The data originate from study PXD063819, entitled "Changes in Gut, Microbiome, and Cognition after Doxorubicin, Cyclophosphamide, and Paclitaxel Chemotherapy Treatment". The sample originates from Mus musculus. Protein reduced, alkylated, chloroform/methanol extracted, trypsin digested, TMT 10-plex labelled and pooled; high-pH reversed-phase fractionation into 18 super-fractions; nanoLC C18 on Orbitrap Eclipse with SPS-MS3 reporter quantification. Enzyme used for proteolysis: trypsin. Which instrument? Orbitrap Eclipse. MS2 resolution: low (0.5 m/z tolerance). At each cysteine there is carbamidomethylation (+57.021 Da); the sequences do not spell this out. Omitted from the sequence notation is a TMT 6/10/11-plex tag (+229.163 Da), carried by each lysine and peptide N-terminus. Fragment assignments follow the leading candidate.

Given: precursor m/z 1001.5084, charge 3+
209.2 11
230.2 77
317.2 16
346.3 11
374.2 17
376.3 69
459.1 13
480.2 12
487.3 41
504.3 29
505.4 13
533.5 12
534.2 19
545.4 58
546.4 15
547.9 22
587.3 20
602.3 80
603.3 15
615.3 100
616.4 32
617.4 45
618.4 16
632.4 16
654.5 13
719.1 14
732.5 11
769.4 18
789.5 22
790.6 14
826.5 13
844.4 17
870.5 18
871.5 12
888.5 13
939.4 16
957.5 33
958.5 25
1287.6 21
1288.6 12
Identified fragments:
  374.2 b2
  376.3 y1
  487.3 b3
  504.3 y2
  547.9 b9(2+)
  587.3 a4
  615.3 b4
  616.4 b4 iso1
  617.4 y3
  618.4 y3 iso1
  654.5 b11(2+)
  719.1 b12(2+)
  732.5 y4
  769.4 b6
  789.5 y5
  790.6 y5 iso1
  870.5 b7
  888.5 y6
  939.4 b8-H2O
  957.5 b8
  958.5 b8 iso1
  1287.6 y10-NH3
  1288.6 y10-NH3 iso1
Sequence: GSLQPGTSHVNEFDSDVDVGDLQK
ID confidence: confident, 99%
Mods: only the fixed ones | Mass error: -0.0 ppm | Explained intensity: 60% | From protein: Pancreatic triacylglycerol lipase (Pnlip, Q6P8U6) | Position in protein: 391-414 | Neutral mass: 3001.503 Da | Residues the ladder does not order: G1-S2, P5-G6, V10-N11, F13-D18